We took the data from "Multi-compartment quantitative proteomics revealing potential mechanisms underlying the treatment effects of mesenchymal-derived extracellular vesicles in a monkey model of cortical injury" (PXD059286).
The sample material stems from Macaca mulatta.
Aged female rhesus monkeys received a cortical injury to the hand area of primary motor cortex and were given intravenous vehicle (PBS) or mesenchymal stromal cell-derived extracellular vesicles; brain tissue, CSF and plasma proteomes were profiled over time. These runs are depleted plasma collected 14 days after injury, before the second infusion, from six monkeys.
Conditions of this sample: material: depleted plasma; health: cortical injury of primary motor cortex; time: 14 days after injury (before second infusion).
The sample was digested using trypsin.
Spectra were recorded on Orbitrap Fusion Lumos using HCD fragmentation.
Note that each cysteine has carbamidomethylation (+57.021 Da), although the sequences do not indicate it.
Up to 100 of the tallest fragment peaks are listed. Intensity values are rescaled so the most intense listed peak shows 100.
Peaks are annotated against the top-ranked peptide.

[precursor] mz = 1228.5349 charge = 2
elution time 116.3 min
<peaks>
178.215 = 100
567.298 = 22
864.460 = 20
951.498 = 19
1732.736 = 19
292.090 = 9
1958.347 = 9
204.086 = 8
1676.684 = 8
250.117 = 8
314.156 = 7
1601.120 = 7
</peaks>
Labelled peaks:
567.298 y4
864.460 y7
951.498 y8
1732.736 y15
250.117 a2
Ranked matches: {"NYLSM[+15.9949]VGSCCTSESPTVCFLK": "about even"}
Measured neutral mass: 2455.055 Da